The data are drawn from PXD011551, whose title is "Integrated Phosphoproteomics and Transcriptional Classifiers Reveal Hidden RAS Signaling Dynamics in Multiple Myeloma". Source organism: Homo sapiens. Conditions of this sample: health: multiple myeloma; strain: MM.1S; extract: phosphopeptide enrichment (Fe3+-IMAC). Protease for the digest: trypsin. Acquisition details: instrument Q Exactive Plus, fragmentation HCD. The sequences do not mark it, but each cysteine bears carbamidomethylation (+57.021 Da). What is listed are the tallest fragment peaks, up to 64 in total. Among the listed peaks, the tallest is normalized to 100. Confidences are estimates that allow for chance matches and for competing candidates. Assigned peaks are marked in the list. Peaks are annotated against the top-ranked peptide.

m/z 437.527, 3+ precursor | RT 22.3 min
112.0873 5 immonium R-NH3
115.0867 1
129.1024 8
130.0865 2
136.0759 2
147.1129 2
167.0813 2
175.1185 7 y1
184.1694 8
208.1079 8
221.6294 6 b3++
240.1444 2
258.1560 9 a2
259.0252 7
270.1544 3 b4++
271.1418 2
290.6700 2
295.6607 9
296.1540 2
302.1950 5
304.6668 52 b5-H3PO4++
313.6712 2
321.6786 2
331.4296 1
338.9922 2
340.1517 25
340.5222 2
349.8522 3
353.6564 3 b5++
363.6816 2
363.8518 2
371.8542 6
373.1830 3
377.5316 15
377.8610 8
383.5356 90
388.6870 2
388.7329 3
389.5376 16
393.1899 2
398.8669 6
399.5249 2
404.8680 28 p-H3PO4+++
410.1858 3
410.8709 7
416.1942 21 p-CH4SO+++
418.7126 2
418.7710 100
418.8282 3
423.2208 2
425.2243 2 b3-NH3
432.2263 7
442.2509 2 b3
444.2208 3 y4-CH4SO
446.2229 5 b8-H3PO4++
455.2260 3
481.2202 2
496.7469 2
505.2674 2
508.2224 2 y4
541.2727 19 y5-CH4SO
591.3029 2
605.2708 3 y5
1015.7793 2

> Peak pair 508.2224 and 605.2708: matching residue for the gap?
Gap 97.0484: proline (P), residue mass 97.0528.

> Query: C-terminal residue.
Arginine, symbol R.

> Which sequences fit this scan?
ERRPS[+79.9663]PGEM[+15.9949]R
Probability correct: 99%

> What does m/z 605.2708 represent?
Identity of m/z 605.2708: y5 - the last 5 residues (PGEMR), charge 1+.